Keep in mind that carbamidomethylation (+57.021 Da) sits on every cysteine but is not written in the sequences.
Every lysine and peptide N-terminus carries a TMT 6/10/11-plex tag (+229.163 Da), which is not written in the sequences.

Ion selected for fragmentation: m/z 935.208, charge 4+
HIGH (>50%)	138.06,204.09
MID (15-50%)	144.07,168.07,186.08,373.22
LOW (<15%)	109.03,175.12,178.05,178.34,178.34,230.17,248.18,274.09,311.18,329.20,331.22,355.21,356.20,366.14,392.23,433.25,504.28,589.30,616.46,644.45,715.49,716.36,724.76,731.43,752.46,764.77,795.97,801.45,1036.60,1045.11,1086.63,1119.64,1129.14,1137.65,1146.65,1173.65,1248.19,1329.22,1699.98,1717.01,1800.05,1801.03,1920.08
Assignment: GKANSTGTLVITDPTR, glycosylated (about 1648 Da of glycan, composition uncertain), taking the precursor as the M+1 isotope peak
Confidence: 90%
Precursor neutral mass: 3736.803 Da
Annotation:
ion	m/z
oxonium HexNAc fragment	138.06
oxonium HexNAc	204.09
y3	373.22
oxonium HexNAc-2H2O	168.07
oxonium HexNAc-H2O	186.08
oxonium HexNAc fragment	144.07
Y1++	1146.65
tag ion	230.17
y1	175.12
Y2++	1248.19
Y0++	1045.11
y3-NH3	356.20
b2	644.45
oxonium HexHexNAc	366.14
b13	1717.01
b13-NH3	1699.98
y7-H2O++	392.23
Y1+++	764.77
y5	589.30
a2	616.46
Y3++	1329.22
y3-H2O	355.21
y11	1173.65
b3	715.49
y7	801.45

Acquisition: Organisms in this study: Homo sapiens and Rattus norvegicus. The peptides come from proteins digested with trypsin. Acquisition details: instrument Orbitrap Fusion Lumos, fragmentation HCD.